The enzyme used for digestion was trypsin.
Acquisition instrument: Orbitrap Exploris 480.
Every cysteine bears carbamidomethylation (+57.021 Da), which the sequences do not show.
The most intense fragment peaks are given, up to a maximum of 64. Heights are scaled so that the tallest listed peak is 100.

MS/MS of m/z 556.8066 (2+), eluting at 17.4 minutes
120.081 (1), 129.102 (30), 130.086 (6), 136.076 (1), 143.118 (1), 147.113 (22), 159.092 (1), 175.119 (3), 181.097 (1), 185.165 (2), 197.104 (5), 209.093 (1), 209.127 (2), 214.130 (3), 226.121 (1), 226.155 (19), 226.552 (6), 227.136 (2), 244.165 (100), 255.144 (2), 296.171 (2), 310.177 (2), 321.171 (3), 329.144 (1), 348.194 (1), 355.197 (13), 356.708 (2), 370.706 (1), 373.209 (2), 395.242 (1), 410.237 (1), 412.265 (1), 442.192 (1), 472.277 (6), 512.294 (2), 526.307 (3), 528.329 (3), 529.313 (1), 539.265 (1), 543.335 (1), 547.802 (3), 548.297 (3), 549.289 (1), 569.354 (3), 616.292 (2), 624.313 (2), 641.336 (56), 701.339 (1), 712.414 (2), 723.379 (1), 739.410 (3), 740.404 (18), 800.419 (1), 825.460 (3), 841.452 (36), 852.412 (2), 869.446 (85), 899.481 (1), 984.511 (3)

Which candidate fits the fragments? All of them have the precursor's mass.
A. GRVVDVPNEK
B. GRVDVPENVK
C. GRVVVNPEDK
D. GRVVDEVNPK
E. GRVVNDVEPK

GRVVNDVEPK, labeled E.

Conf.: firm, 99%
Fragment annotation:
y1: 147.113
y2: 244.165
y3: 373.209
y4: 472.277
y6: 701.339
y7: 800.419
y8: 899.481
b2: 214.130
b4: 412.265
b5: 526.307
b6: 641.336
b6^2+: 321.171
b7: 740.404
b7^2+: 370.706
b8: 869.446
y1-H2O: 129.102
y1-NH3: 130.086
y2-H2O: 226.155
y2-NH3: 227.136
y3-H2O: 355.197
b2-NH3: 197.104
b3-NH3: 296.171
b4-NH3: 395.242
b5-NH3^2+: 255.144
b6-NH3: 624.313
b7-NH3: 723.379
b8-NH3: 852.412
a7: 712.414
a8: 841.452
p-H2O^2+: 547.802
p-NH3^2+: 548.297
int VND: 329.144